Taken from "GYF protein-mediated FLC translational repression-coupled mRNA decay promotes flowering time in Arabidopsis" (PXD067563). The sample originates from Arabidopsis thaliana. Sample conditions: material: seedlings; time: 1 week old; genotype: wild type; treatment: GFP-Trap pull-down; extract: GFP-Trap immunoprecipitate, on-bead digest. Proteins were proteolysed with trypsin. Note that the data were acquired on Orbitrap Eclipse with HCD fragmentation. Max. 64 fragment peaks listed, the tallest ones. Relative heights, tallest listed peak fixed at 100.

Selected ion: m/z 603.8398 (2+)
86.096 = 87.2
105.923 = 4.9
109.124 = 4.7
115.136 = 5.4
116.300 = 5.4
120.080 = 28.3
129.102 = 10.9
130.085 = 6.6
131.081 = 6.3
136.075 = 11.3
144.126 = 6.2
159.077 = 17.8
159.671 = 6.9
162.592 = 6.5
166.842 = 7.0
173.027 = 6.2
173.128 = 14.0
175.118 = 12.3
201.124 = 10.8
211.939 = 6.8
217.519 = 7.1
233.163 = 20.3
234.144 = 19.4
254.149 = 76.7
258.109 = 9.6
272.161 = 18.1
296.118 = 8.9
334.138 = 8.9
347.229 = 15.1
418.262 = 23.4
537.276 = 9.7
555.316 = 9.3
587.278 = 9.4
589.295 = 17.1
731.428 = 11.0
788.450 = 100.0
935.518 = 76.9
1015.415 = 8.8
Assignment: ASLFGEALAISK 99%
Elemental formula: C55H91N13O17
Monoisotopic mass: 1205.6656 Da
Explained intensity: 77%
Cleavages seen: 7 of 11
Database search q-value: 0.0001
Stretches of unproven order: A1-S2, E6-L8, S11-K12
Fragment annotation:
86.096 = 87.2 [immonium L/I]
105.923 = 4.9 [unknown]
109.124 = 4.7 [unknown]
115.136 = 5.4 [unknown]
116.300 = 5.4 [unknown]
120.080 = 28.3 [immonium F]
129.102 = 10.9 [y1-H2O]
130.085 = 6.6 [y1-NH3]
131.081 = 6.3 [a2]
136.075 = 11.3 [unknown]
144.126 = 6.2 [unknown]
159.077 = 17.8 [b2]
159.671 = 6.9 [unknown]
162.592 = 6.5 [unknown]
166.842 = 7.0 [unknown]
173.027 = 6.2 [unknown]
173.128 = 14.0 [int. SL-CO]
175.118 = 12.3 [unknown]
201.124 = 10.8 [int. SL]
211.939 = 6.8 [unknown]
217.519 = 7.1 [unknown]
233.163 = 20.3 [unknown]
234.144 = 19.4 [y2]
254.149 = 76.7 [b3-H2O]
258.109 = 9.6 [int. GEA]
272.161 = 18.1 [b3]
296.118 = 8.9 [unknown]
334.138 = 8.9 [int. FGE]
347.229 = 15.1 [y3]
418.262 = 23.4 [y4]
537.276 = 9.7 [unknown]
555.316 = 9.3 [unknown]
587.278 = 9.4 [b6-H2O]
589.295 = 17.1 [unknown]
731.428 = 11.0 [y7]
788.450 = 100.0 [y8]
935.518 = 76.9 [y9]
1015.415 = 8.8 [unknown]